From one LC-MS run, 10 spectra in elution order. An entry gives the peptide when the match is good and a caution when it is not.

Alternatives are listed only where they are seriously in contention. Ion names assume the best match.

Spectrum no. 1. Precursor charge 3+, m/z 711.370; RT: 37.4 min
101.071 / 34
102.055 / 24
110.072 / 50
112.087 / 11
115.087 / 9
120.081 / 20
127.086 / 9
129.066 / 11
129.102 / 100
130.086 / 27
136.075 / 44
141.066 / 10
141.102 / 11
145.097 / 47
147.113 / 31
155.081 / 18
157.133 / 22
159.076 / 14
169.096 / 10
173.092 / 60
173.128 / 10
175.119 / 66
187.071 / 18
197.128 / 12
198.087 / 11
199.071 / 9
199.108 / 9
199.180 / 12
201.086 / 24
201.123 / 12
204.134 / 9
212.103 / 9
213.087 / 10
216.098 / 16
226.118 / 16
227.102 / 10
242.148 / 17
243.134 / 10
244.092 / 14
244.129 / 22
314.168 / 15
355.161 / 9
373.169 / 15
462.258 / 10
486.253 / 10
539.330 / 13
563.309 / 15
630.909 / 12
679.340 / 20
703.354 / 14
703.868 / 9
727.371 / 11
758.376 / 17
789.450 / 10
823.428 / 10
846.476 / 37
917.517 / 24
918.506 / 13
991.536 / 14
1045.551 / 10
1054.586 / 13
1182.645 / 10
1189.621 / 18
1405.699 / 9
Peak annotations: y1 +R at 175.119; y7 at 789.450; y8 +G at 846.476; y9 +A at 917.517; y12 +GSQ at 1189.621; y14 +SQ[Deamidated] at 1405.699; y14++ at 703.354; b2 +TA at 173.092; b3 +A at 244.129; b4 +E at 373.169; b5 +L at 486.253; y15-H2O++ at 758.376; b2-H2O at 155.081; b3-H2O at 226.118; b4-H2O at 355.161; a2 at 145.097; int. AEL at 314.168; imm Q at 101.071; imm E at 102.055; imm R-NH3 at 112.087
Leading candidate: TAAELLQSQ[Deamidated]GSQAGGSQTLKR, probability 95%

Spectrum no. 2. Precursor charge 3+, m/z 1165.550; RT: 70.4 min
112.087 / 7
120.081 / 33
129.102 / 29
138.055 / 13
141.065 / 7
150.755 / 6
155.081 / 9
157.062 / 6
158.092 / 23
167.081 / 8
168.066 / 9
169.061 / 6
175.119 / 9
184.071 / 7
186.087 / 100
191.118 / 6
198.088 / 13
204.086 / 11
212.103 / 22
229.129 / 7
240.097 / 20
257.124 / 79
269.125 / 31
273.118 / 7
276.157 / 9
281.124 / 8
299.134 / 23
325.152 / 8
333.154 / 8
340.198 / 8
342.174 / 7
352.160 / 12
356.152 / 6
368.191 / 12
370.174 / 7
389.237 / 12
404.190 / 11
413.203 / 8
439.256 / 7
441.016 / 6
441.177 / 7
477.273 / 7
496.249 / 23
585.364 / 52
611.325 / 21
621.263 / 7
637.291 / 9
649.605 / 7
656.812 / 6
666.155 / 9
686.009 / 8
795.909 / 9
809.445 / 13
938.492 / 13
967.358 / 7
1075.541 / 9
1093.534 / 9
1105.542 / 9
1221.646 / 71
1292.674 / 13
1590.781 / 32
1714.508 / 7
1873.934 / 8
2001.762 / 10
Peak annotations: y2 +EK at 276.157; y3 +L at 389.237; y5 +PV at 585.364; y7 +SH at 809.445; y8 +E at 938.492; y11 +PSV at 1221.646; y11++ at 611.325; y12 +A at 1292.674; y15 +PNS at 1590.781; y15++ at 795.909; b2 +NA at 186.087; b3 +A at 257.124; b4 +F at 404.190; y1-H2O at 129.102; b2-NH3 at 169.061; b3-NH3 at 240.097; a2 at 158.092; a3 at 229.129; int. PG at 155.081; int. PN at 212.103; int. PGN at 269.125; int. GQS at 273.118; int. NSP-H2O at 281.124; int. NSP at 299.134; int. FGQ at 333.154; int. NVQ at 342.174; int. PGNV at 368.191; int. PNSA at 370.174; int. PSVE at 413.203; int. PVLE at 439.256; int. PGNVQ at 496.249; int. PSVESH at 637.291; imm F at 120.081
Leading candidate: NAAFGQSGGAGSDSNSPGNVQPNSAPSVESHPVLEK at M+1, probability 90%

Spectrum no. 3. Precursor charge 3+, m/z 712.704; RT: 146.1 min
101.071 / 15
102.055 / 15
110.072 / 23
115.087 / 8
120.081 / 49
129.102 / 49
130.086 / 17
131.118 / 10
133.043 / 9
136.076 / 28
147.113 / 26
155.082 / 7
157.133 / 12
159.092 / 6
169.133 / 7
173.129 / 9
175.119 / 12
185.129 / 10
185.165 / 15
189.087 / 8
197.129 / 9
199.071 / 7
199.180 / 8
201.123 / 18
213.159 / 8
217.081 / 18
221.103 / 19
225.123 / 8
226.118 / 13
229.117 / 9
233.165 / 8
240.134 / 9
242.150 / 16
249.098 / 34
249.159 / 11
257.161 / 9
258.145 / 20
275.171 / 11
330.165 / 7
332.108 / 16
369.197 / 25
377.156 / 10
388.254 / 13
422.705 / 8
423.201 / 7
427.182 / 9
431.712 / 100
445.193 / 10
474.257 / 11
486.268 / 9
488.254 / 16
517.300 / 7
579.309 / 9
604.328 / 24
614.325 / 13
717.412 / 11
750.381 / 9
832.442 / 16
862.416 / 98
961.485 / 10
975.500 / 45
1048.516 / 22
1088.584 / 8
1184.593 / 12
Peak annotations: y1 +K at 147.113; y2 +Q at 275.171; y3 +L at 388.254; y4 +E at 517.300; y5 +S at 604.328; y6 +I at 717.412; y7 +D at 832.442; y8 +E at 961.485; y9 +S at 1048.516; b2 +[Gln->pyro-Glu]-QH at 249.098; b3 +Q at 377.156; b7 at 862.416; b7++ at 431.712; b8 +I at 975.500; b8++ at 488.254; b9 +I at 1088.584; y1-H2O at 129.102; y1-NH3 at 130.086; y2-H2O at 257.161; y2-NH3 at 258.145; b7-H2O++ at 422.705; b7-NH3++ at 423.201; b10-H2O++ at 579.309; a2 at 221.103; int. IS-CO at 173.129; int. SE-CO at 189.087; int. SE-H2O at 199.071; int. IS at 201.123; int. SE at 217.081; int. LD at 229.117; int. LQ at 242.150; int. ISE at 330.165; int. SED at 332.108; int. ISED at 445.193; int. TRLD at 486.268; imm Q at 101.071; imm E at 102.055; imm H at 110.072
Leading candidate: [Gln->pyro-Glu]-QHQTRLDIISEDISELQK, probability 99%

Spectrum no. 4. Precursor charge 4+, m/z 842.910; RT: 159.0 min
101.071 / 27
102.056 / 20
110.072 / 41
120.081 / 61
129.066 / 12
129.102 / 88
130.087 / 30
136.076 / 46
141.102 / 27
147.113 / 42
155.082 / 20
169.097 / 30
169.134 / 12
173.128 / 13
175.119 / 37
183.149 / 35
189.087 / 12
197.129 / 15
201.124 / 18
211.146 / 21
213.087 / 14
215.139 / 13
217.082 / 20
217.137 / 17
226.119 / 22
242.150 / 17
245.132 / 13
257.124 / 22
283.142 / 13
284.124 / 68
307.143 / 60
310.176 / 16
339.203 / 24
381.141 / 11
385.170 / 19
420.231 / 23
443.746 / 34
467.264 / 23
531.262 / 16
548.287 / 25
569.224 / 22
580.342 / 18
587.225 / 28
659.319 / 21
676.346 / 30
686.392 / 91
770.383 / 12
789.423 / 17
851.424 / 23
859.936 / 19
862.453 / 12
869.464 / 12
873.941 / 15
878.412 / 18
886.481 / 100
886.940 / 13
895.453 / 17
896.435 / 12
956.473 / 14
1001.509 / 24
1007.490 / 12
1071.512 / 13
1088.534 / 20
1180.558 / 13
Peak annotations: y1 +K at 147.113; y2 +C[Carbamidomethyl] at 307.143; y3 +I at 420.231; y4 +Q at 548.287; y5 +Q at 676.346; y6 +L at 789.423; y7 +P at 886.481; y7++ at 443.746; y8 +D at 1001.509; y9 +S at 1088.534; y1-H2O at 129.102; y1-NH3 at 130.087; y4-NH3 at 531.262; y5-NH3 at 659.319; y7-NH3 at 869.464; y9-NH3 at 1071.512; int. GAP at 226.119; int. PAD at 284.124; int. PLQ at 339.203; int. PADT at 385.170; int. PLQQ at 467.264; int. PLQQI at 580.342; imm Q at 101.071; imm E at 102.056; imm H at 110.072
Leading candidate: [Carbamyl]-M[Oxidation]AQDLKDIIEHLNTSGAPADTSDPLQQIC[Carbamidomethyl]K, probability 90%

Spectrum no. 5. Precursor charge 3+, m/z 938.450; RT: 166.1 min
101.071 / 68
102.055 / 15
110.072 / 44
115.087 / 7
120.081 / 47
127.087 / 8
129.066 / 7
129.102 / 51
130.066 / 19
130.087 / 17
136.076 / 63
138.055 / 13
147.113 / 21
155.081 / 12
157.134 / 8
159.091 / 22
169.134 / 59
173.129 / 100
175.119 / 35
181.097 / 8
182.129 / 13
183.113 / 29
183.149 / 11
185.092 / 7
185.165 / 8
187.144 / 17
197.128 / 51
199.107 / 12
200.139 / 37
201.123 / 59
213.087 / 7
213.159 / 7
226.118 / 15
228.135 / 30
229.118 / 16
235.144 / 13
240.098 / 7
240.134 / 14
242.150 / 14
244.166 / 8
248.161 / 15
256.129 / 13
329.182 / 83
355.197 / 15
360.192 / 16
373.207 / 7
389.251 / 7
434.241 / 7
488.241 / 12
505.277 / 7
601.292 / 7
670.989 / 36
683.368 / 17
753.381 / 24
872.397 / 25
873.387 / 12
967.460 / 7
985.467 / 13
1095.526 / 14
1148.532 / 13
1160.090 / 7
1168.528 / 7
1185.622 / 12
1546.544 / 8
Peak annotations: y1 +K at 147.113; y2 +T at 248.161; y3 +W at 434.241; y4 +A at 505.277; y7 +HDD at 872.397; y8 +L at 985.467; y9 +Y at 1148.532; b2 +TV at 201.123; b3 +Q at 329.182; y1-H2O at 129.102; y1-NH3 at 130.087; y8-H2O at 967.460; b2-H2O at 183.113; a2 at 173.129; int. PVY at 360.192; imm Q at 101.071; imm E at 102.055; imm H at 110.072; imm Y at 136.076; imm W at 159.091
Leading candidate: TVQVPVYSEQ[Deamidated]EYQLYLHDDAWTK, probability 40%; TVQVPVYSEQEYQ[Deamidated]LYLHDDAWTK, probability 35%; TVQVPVYSEQEYQLYLHDDAWTK at M+1, probability 10%

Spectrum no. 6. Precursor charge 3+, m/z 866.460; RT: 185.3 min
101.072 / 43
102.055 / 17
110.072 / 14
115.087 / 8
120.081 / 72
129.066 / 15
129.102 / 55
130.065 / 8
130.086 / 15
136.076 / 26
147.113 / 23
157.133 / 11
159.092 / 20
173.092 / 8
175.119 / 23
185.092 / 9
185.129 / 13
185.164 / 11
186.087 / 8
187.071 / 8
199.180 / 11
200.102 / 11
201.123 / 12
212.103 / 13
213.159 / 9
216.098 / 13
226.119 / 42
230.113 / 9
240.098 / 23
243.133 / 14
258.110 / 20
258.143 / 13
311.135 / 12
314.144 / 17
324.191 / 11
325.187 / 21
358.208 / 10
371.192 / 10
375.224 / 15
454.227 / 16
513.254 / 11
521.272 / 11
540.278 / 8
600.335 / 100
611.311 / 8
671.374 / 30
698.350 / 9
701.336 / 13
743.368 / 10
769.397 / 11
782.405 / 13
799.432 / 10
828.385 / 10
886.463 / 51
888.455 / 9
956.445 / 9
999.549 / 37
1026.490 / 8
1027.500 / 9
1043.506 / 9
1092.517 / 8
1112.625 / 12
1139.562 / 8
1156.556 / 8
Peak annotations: y1 +K at 147.113; y3 +VE at 375.224; y5 +PQ at 600.335; y6 +A at 671.374; y7 +Q at 799.432; y8 +S at 886.463; y9 +I at 999.549; y10 +I at 1112.625; b2 +QT at 230.113; b9 at 1043.506; y1-H2O at 129.102; y1-NH3 at 130.086; y2-H2O at 258.143; y7-NH3 at 782.405; b2-H2O at 212.103; b6-NH3 at 769.397; b9-NH3 at 1026.490; b9-H2O++ at 513.254; b10-NH3 at 1139.562; b12-H2O++ at 698.350; a1 at 101.072; int. AL-CO at 157.133; int. AL at 185.129; int. EG at 187.071; int. QA at 200.102; int. IS at 201.123; int. SQ at 216.098; int. PQ at 226.119; int. EQ-H2O at 240.098; int. LE at 243.133; int. EQ at 258.110; int. PQV at 325.187; int. LEQ at 371.192; int. PQVE at 454.227; imm E at 102.055; imm W at 159.092; b9-NH3 M+1 at 1027.500
Leading candidate: QTWKLEGEALEQAIISQAPQVEK at M+1, probability 90%

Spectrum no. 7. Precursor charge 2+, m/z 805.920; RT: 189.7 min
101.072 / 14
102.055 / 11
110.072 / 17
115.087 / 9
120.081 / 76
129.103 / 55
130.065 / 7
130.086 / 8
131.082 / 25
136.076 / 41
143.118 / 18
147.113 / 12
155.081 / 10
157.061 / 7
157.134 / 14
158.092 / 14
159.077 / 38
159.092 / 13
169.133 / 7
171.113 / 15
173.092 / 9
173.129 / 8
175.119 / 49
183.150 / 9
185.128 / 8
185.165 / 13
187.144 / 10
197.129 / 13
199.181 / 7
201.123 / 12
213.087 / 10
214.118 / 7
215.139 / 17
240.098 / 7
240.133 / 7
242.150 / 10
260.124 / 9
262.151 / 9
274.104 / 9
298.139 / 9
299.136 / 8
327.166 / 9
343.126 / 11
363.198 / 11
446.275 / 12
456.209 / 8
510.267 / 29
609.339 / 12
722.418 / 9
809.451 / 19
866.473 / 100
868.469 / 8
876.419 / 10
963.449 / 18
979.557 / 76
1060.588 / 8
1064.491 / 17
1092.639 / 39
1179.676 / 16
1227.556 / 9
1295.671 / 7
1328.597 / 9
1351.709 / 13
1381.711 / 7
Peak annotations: y1 +R at 175.119; y2 +S at 262.151; y3 +T at 363.198; y4 +F at 510.267; y5 +V at 609.339; y6 +L at 722.418; y7 +S at 809.451; y8 +G at 866.473; y9 +L at 979.557; y10 +I at 1092.639; y11 +S at 1179.676; b2 +SA at 159.077; b3 +T at 260.124; y1-NH3 at 158.092; b4-H2O at 299.136; a2 at 131.082; int. LG-CO at 143.118; int. AT-H2O at 155.081; int. LG at 171.113; int. AT at 173.092; int. SI-CO at 173.129; int. SI at 201.123; int. TGN[Deamidated] at 274.104; imm F at 120.081
Leading candidate: SATGN[Deamidated]SILGSLVFTSR, probability 99%

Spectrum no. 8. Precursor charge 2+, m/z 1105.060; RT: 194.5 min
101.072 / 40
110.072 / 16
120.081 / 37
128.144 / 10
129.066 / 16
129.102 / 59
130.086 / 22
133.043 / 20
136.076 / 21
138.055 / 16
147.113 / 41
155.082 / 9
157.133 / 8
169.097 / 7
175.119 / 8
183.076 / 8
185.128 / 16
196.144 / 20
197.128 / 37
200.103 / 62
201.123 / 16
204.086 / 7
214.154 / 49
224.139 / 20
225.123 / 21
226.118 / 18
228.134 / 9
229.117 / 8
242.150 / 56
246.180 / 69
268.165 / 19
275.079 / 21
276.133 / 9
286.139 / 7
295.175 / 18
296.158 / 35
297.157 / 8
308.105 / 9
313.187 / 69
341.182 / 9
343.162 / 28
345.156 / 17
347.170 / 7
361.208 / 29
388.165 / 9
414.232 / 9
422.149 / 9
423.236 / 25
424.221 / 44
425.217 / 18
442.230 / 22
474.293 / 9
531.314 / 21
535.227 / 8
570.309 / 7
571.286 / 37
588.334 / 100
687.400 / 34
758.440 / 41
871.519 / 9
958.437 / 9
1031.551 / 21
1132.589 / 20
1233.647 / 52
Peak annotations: y1 +K at 147.113; y2 +V at 246.180; y3 +D at 361.208; y4 +L at 474.293; y5 +G at 531.314; y6 +G at 588.334; y7 +V at 687.400; y8 +A at 758.440; y9 +L at 871.519; y10 +C[Carbamidomethyl] at 1031.551; y11 +T at 1132.589; y12 +T at 1233.647; b2 +QL at 242.150; b3 +A at 313.187; y1-H2O at 129.102; y1-NH3 at 130.086; b2-H2O at 224.139; b2-NH3 at 225.123; b3-H2O at 295.175; b3-NH3 at 296.158; b4-H2O at 423.236; b4-NH3 at 424.221; b5-H2O at 570.309; b5-NH3 at 571.286; b8-NH3 at 958.437; a1 at 101.072; a2 at 214.154; int. LA-CO at 157.133; int. LA at 185.128; int. AQ at 200.103; int. LD-CO at 201.123; int. NI at 228.134; int. LD at 229.117; int. C[Carbamidomethyl]N at 275.079; int. QF at 276.133; int. GLD at 286.139; int. FC[Carbamidomethyl] at 308.105; int. GGLD at 343.162; int. C[Carbamidomethyl]LA at 345.156; int. AQF at 347.170; int. C[Carbamidomethyl]NI at 388.165; int. FC[Carbamidomethyl]N at 422.149; imm F at 120.081; imm C(cam) at 133.043
Leading candidate: QLAQFC[Carbamidomethyl]NITTC[Carbamidomethyl]LAVGGLDVK at M+1, probability 80%; QLAQFC[Carbamidomethyl]N[Deamidated]ITTC[Carbamidomethyl]LAVGGLDVK, probability 10%

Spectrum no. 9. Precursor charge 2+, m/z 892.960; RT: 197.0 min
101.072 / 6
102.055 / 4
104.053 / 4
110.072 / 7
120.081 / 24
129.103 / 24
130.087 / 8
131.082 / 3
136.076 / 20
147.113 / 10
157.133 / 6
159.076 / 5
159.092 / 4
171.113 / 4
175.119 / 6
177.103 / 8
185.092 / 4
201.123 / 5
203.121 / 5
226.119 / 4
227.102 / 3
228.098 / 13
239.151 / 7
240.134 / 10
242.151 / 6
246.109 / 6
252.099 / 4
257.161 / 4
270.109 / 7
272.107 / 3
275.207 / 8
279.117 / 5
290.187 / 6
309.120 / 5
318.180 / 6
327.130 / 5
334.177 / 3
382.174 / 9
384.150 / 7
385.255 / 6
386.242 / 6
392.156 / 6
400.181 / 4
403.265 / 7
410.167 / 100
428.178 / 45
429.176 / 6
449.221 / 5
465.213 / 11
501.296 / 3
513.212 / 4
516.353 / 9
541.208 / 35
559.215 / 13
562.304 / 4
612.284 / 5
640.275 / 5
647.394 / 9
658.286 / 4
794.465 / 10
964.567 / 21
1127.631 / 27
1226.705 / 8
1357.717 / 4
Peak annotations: y1 +K at 147.113; y2 +K at 275.207; y3 +Q at 403.265; y4 +L at 516.353; y5 +M at 647.394; y6 +F at 794.465; y8 +GL at 964.567; y9 +Y at 1127.631; y10 +V at 1226.705; y11 +M at 1357.717; b3 +[Gln->pyro-Glu]-QAS at 270.109; b4 +G at 327.130; b5 +T at 428.178; b6 +M at 559.215; b7 +V at 658.286; y1-H2O at 129.103; y1-NH3 at 130.087; y3-H2O at 385.255; y3-NH3 at 386.242; b3-H2O at 252.099; b4-H2O at 309.120; b5-H2O at 410.167; b6-H2O at 541.208; b7-H2O at 640.275; a5 at 400.181; int. AS-CO at 131.082; int. AS at 159.076; int. GL at 171.113; int. SGT-H2O at 228.098; int. LQ at 242.151; int. SGT at 246.109; int. QK at 257.161; int. FM at 279.117; int. GLF at 318.180; int. YGL at 334.177; int. GLFM at 449.221; imm Q at 101.072; imm M at 104.053; imm F at 120.081; imm Y at 136.076
Leading candidate: [Gln->pyro-Glu]-QASGTMVYGLFMLQKK, probability 99%

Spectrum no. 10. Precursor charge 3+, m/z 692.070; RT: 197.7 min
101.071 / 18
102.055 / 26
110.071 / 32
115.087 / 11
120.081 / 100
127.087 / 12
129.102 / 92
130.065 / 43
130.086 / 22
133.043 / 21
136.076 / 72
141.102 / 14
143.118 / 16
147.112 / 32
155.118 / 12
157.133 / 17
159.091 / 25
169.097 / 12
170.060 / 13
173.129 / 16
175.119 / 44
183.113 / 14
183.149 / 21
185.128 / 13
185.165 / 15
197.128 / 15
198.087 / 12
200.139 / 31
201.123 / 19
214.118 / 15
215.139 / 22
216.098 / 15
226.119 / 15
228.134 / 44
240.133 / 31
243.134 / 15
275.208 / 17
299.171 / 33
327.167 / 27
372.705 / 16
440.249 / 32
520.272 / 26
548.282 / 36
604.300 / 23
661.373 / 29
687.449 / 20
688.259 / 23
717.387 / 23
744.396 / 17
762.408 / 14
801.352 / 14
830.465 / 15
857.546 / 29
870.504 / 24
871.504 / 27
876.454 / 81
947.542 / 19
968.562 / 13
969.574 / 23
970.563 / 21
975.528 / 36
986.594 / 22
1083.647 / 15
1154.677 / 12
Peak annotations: y1 +K at 147.112; y2 +K at 275.208; y6 at 687.449; y8 +GI at 857.546; y9 +E at 986.594; b4 at 548.282; b5 +I at 661.373; b6 +T at 762.408; b7 +N at 876.454; b8 +V at 975.528; y1-H2O at 129.102; y1-NH3 at 130.086; y9-H2O at 968.562; y9-NH3 at 969.574; b2-NH3++ at 127.087; b6-H2O at 744.396; b6-H2O++ at 372.705; int. GIG at 228.134; imm E at 102.055; imm Y at 136.076
Leading candidate: RIYDITNVLEGIGLIEKK, probability 99%

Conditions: The biological material was derived from Homo sapiens. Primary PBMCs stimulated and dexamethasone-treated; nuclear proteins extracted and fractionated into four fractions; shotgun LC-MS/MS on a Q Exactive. Conditions of this sample: material: peripheral blood mononuclear cells; treatment: inflammatory stimulation plus dexamethasone; extract: nuclear proteins; method: Q Exactive LC-MS/MS. The peptides come from proteins digested with trypsin. Precursors were fragmented using HCD.